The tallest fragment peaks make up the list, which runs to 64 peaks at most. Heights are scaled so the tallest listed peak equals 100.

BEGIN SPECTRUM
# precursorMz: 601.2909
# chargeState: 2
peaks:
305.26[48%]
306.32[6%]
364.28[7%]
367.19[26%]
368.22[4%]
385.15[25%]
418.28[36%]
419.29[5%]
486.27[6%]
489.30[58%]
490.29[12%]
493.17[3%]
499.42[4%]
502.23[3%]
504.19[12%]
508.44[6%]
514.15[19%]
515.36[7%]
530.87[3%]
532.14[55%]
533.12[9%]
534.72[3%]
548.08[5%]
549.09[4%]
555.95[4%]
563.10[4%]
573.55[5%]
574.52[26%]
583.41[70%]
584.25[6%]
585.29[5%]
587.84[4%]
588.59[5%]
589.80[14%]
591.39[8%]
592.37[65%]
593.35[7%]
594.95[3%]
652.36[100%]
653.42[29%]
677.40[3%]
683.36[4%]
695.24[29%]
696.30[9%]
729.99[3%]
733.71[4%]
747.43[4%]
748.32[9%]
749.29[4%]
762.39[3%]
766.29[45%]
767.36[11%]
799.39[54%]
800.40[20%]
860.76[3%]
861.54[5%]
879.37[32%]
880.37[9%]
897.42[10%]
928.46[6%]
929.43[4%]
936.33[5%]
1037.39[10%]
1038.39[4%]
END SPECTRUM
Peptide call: EGSEFYALGTK 99%
Calculated mass: 1200.5663 Da
Precursor error: +0.8 ppm
Intensity explained: 68%
Bond coverage: 6 of 10
Measured neutral mass: 1200.567 Da
Assignments: 652.36 is y6, 592.37 is parent-H2O^2, 489.30 is y5, 532.14 is b5-H2O, 799.39 is y7, 305.26 is y3, 766.29 is b7-H2O, 418.28 is y4, 879.37 is b8-H2O, 653.42 is y6 M+1, 695.24 is b6-H2O, 385.15 is b4-H2O, 800.40 is y7 M+1, 490.29 is y5 M+1, 767.36 is b7-H2O M+1, 1037.39 is b10-H2O, 897.42 is b8, 533.12 is b5-H2O M+1, 696.30 is b6-H2O M+1, 880.37 is b8-H2O M+1, 928.46 is y8, 936.33 is b9-H2O, 419.29 is y4 M+1, 929.43 is y8 M+1, 1038.39 is b10-H2O M+1

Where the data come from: The sample derives from Magallana gigas. Recorded for this sample: material: gill mitochondria; extract: phosphoprotein-enriched mitochondrial proteins. Digested with trypsin. Fragments were measured at unit resolution, so match them within 0.5 m/z.